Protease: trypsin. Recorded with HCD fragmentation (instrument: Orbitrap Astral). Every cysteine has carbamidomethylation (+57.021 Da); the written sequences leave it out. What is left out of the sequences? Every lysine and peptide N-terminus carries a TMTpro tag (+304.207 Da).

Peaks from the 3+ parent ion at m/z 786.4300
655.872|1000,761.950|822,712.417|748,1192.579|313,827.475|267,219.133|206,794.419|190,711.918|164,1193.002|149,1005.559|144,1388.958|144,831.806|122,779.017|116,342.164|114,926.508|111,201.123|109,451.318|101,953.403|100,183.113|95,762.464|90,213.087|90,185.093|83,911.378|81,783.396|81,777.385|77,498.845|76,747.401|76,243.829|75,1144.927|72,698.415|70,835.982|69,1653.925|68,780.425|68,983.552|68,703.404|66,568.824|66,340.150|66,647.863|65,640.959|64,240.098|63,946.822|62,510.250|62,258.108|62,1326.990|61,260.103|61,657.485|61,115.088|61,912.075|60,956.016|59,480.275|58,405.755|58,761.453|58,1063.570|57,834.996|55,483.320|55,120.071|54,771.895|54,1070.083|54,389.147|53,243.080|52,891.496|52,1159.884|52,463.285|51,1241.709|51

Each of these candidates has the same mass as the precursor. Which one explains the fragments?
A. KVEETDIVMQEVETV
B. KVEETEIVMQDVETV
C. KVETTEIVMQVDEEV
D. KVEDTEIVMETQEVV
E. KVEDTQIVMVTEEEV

A: KVEETDIVMQEVETV. Counting the matched b and y ions gives 11 for A, 5 for B, 1 for C, 6 for D and 3 for E.

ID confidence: 99%
Peak assignments: 201.12 = y2-H2O | 219.13 = y2 | 240.10 = int. QE-H2O | 258.11 = int. QE | 260.10 = int. MQ | 389.15 = int. MQE | 483.32 = b3^2+ | 655.87 = b6^2+ | 703.40 = b7-H2O^2+ | 712.42 = b7^2+ | 761.95 = b8^2+ | 780.43 = precursor-H2O^3+ | 827.48 = b9^2+ | 891.50 = b10^2+ | 956.02 = b11^2+ | 1005.56 = b12^2+ | 1070.08 = b13^2+ | 1653.93 = b9